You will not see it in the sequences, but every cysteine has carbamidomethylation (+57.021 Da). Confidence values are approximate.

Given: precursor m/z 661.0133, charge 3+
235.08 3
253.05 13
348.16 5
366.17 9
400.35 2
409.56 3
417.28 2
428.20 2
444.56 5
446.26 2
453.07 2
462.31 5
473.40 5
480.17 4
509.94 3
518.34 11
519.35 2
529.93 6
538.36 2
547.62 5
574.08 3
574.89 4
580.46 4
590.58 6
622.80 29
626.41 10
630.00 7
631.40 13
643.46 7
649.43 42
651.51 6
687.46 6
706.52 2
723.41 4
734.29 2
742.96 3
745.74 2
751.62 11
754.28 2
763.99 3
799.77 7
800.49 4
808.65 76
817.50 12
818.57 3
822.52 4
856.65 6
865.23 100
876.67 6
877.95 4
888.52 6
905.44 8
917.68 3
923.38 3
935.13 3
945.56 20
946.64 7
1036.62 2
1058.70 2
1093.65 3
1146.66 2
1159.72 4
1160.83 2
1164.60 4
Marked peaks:
417.28  y_3 +NKR
518.34  y_4 +T
631.40  y_5 +L
817.50  y_6 +W
888.52  y_7 +A
945.56  y_8 +G
473.40  y_8 2+
1058.70  y_9 +I
529.93  y_9 2+
1159.72  y_10 +T
580.46  y_10 2+
630.00  y_11 2+ +V
687.46  y_12 2+ +D
751.62  y_13 2+ +Q
808.65  y_14 2+ +N
865.23  y_15 2+ +L
622.80  y_16 3+ +H
253.05  b_2 +DH
366.17  b_3 +L
480.17  b_4 +N
822.52  b_7 +QDV
923.38  b_8 +T
1036.62  b_9 +I
1093.65  b_10 +G
1164.60  b_11 +A
800.49  y_6-NH3
235.08  b_2-H2O
348.16  b_3-H2O
905.44  b_8-H2O
519.35  y_4 iso1
818.57  y_6 iso1
946.64  y_8 iso1
1160.83  y_10 iso1
Possible sequences:
1. DHLNQDVTIGAWLTNKR - confident
Mods: none; Calculated mass: 1980.0177 Da; Precursor error: +0.2 ppm; Backbone bonds with an ion: 14 of 16; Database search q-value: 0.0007; From protein: Asparagine--tRNA ligase (asnS, A6QH05); Taxon: Staphylococcus aureus

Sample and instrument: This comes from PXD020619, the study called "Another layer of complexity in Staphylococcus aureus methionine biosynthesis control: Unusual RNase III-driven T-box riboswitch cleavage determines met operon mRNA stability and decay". Origin (species): Staphylococcus aureus subsp. aureus str. Newman. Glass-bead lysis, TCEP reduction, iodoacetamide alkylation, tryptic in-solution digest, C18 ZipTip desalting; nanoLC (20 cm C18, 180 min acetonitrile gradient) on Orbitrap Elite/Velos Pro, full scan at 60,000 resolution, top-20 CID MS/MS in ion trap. Conditions of this sample: strain: Newman; material: cells; medium: chemically defined medium without methionine; treatment: methionine addition after methionine deprivation; dose: 10 mM methionine. Digestion of the proteins employed trypsin. The fragment scans are low resolution (about ±0.5 m/z).